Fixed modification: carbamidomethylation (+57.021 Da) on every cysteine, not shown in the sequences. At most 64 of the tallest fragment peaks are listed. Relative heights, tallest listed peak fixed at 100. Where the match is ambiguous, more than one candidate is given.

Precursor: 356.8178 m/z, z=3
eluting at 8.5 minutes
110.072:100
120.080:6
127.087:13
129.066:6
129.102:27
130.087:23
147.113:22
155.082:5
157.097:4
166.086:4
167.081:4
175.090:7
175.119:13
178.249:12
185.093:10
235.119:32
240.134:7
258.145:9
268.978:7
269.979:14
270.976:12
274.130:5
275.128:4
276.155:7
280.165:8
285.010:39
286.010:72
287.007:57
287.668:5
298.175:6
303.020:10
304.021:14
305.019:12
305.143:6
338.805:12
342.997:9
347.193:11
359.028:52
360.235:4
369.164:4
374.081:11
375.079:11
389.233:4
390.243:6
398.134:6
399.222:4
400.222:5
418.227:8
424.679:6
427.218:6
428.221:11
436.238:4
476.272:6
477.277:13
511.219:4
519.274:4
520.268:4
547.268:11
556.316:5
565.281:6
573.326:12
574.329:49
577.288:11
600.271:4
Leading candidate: AMECGCGKR (0.90)
Formula: C39H69N15O14S3 | Calculated monoisotopic mass: 1067.4311 Da | Matched intensity: 6% | Backbone bonds with an ion: 5 of 8 | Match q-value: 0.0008 | Neutral mass: 1067.432 Da
Explained peaks:
110.072:100 [unassigned]
120.080:6 [unassigned]
127.087:13 [unassigned]
129.066:6 [unassigned]
129.102:27 [unassigned]
130.087:23 [unassigned]
147.113:22 [unassigned]
155.082:5 [unassigned]
157.097:4 [unassigned]
166.086:4 [unassigned]
167.081:4 [unassigned]
175.090:7 [a2]
175.119:13 [y1]
178.249:12 [unassigned]
185.093:10 [unassigned]
235.119:32 [unassigned]
240.134:7 [unassigned]
258.145:9 [unassigned]
268.978:7 [unassigned]
269.979:14 [unassigned]
270.976:12 [unassigned]
274.130:5 [unassigned]
275.128:4 [unassigned]
276.155:7 [unassigned]
280.165:8 [unassigned]
285.010:39 [unassigned]
286.010:72 [unassigned]
287.007:57 [unassigned]
287.668:5 [unassigned]
298.175:6 [unassigned]
303.020:10 [unassigned]
304.021:14 [unassigned]
305.019:12 [unassigned]
305.143:6 [unassigned]
338.805:12 [unassigned]
342.997:9 [unassigned]
347.193:11 [unassigned]
359.028:52 [unassigned]
360.235:4 [y3]
369.164:4 [y6(2+)]
374.081:11 [unassigned]
375.079:11 [unassigned]
389.233:4 [unassigned]
390.243:6 [unassigned]
398.134:6 [unassigned]
399.222:4 [unassigned]
400.222:5 [unassigned]
418.227:8 [unassigned]
424.679:6 [y7-H2O(2+)]
427.218:6 [unassigned]
428.221:11 [unassigned]
436.238:4 [unassigned]
476.272:6 [unassigned]
477.277:13 [unassigned]
511.219:4 [unassigned]
519.274:4 [unassigned]
520.268:4 [y4]
547.268:11 [unassigned]
556.316:5 [unassigned]
565.281:6 [unassigned]
573.326:12 [unassigned]
574.329:49 [unassigned]
577.288:11 [y5]
600.271:4 [unassigned]

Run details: The sample material stems from Moorella thermoacetica ATCC 39073. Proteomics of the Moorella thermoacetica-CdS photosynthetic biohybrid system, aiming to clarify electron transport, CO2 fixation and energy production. Recorded for this sample: strain: ATCC 39073. Protease used: trypsin. The fragmentation method was HCD, and the measurements were made on Orbitrap Fusion Lumos.